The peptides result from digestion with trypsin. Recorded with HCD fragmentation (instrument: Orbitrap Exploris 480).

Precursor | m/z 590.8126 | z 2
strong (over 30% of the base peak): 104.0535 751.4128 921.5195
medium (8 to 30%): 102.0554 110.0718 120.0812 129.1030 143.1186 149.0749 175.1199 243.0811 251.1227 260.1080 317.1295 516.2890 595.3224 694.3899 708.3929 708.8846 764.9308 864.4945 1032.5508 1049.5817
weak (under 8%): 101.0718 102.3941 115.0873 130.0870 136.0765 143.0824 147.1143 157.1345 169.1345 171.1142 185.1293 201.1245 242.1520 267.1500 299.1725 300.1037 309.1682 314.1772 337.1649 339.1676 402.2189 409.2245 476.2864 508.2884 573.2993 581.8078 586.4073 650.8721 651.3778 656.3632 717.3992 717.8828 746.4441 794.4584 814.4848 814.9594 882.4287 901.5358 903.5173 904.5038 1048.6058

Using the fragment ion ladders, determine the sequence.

Given a precursor m/z of 590.8126 and a charge of 2+, the neutral mass equals 1179.611 Da.

The y ladder begins at 19.018 (water plus a proton) and is read from the C-terminus:
y1 175.1199: +156.1021 = R
y3 409.2245: +234.1046 = a gap that fits A + Y, or F + S, or H + P (order open)
y4 508.2884: +99.0639 = V
y5 595.3224: +87.0340 = S
y6 694.3899: +99.0675 = V
y7 751.4128: +57.0229 = G
y8 864.4945: +113.0817 = L/I
y9 921.5195: +57.0250 = G
y10 1049.5817: +128.0622 = Q
Delta (MH+ - last y): 131.04 = M

b ladder as read from the N-terminus, with a proton (1.007) as the base:
b2 260.1080: +259.1007 = a gap that fits C + R, or M + Q (order open)
b3 317.1295: +57.0215 = G

From these steps alone: MQGLGVSV<234.1046>R. I and L are not distinguished.

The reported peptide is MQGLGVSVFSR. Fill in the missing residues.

- FS: calculated 234.100, observed 234.1046
Its calculated mass is 1179.607 Da, and the precursor gives 1179.611.

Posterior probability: 0.99
Ions assigned: 101.0718 [imm Q], 104.0535 [imm M], 120.0812 [imm F], 143.1186 [internal GL-CO], 171.1142 [internal GL], 175.1199 [y1], 243.0811 [b2-NH3], 260.1080 [b2], 299.1725 [internal QGL], 300.1037 [b3-NH3], 317.1295 [b3], 409.2245 [y3], 508.2884 [y4], 516.2890 [y10-H2O(2+)], 581.8078 [precursor-H2O(2+)], 595.3224 [y5], 694.3899 [y6], 751.4128 [y7], 864.4945 [y8], 903.5173 [y9-H2O], 921.5195 [y9], 1032.5508 [y10-NH3], 1049.5817 [y10]